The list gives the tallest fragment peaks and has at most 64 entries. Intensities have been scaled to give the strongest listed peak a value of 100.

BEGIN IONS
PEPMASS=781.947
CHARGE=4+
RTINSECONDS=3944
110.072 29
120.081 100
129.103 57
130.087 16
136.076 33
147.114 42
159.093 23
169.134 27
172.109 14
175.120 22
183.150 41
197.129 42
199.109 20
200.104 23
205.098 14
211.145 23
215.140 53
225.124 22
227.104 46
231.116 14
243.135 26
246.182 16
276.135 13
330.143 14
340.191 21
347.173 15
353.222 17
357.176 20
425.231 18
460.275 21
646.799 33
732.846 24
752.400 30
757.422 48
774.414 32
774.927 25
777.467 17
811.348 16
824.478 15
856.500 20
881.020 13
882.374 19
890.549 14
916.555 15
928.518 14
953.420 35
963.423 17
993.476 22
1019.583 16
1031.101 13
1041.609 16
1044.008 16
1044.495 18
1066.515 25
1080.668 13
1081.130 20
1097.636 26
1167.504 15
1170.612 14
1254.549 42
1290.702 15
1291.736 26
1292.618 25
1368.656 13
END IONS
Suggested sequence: QAIVDKNPVVASAALVSGIHLLQTNPEIVK
Match confidence: 0.90
Calculated mass: 3123.7656 Da; Matched intensity: 23%; Cleavages seen: 10 of 29; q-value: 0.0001; Measured neutral mass: 3123.759 Da
Assignments:
  110.072 immonium H
  129.103 y1-H2O
  130.087 y1-NH3
  147.114 y1
  172.109 a2
  200.104 b2
  246.182 y2
  425.231 b8-NH3^2+
  752.400 b7-NH3
  774.927 y14^2+
  824.478 y15^2+
  881.020 y16^2+
  928.518 y8
  1031.101 y20^2+
  1041.609 y9
  1291.736 y11

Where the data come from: Proteins were subjected to digestion with trypsin. Fragmentation mode: HCD.